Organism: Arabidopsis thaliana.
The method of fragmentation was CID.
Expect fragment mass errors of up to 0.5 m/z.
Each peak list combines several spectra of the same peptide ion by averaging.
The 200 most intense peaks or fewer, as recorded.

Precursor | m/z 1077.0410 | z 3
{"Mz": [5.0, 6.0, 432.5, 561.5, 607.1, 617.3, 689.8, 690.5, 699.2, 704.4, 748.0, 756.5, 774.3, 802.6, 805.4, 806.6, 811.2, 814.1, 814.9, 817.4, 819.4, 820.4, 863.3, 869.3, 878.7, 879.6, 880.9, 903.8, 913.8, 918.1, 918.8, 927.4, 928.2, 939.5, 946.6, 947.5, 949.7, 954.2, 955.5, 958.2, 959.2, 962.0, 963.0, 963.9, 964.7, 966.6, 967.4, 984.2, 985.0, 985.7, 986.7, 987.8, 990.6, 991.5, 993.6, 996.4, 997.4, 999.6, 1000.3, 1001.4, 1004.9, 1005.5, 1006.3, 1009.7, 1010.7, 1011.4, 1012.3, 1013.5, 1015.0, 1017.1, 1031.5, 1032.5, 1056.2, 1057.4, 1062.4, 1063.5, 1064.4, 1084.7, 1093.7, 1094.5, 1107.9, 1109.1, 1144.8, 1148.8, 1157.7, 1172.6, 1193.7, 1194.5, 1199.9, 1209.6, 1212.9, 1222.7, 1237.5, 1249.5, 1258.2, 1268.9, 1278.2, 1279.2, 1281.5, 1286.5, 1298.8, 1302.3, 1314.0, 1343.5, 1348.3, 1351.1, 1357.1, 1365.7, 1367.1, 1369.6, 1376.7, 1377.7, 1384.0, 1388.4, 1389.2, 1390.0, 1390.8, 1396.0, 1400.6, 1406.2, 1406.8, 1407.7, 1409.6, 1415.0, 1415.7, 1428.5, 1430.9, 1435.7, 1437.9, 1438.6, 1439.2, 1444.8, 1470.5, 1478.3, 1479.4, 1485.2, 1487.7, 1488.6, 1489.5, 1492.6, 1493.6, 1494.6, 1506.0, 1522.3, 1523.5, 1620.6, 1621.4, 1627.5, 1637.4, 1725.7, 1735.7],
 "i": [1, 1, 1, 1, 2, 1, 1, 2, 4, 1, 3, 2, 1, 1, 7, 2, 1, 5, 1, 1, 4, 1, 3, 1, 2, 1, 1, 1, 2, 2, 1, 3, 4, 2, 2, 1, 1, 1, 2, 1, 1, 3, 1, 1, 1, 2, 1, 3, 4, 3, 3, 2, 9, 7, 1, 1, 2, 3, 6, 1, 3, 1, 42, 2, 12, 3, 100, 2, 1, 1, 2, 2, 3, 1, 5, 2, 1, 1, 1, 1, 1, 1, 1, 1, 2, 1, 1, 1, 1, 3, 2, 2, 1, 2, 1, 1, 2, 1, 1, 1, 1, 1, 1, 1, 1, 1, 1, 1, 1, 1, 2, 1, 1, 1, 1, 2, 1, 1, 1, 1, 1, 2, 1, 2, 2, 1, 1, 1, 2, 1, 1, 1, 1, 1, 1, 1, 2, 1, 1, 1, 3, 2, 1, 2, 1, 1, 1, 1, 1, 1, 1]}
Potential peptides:
* [+28.0313]-TQTEEEAEHES[+79.9663]DDDES[+79.9663]M[+15.9949]GGEEEEEAGK[+28.0313]: 80%
* [+28.0313]-TQT[+79.9663]EEEAEHESDDDES[+79.9663]M[+15.9949]GGEEEEEAGK[+28.0313]: 10%
* [+28.0313]-T[+79.9663]QTEEEAEHESDDDES[+79.9663]M[+15.9949]GGEEEEEAGK[+28.0313]: 10%
These differ only in where the modification sits.
From protein: Guanine nucleotide-binding protein-like NSN1 (NSN1, Q9M8Z5)
Residues: 473-499
Taxon: Arabidopsis thaliana
Peak assignments (top candidate):
ion	m/z
b12-H3PO4++	699.2
b12++	748.0
b13++	805.4
b14-H3PO4++	814.1
b15-H3PO4++	878.7
b15++	927.4
b8	946.6
b8 M+1	947.5
b16-H3PO4++	962.0
y17-H2O++	1000.3
b16++	1010.7
y10	1062.4
y10 M+1	1063.5
y11	1209.6
y12	1376.7
y12 M+1	1377.7
y25-H3PO4++	1437.9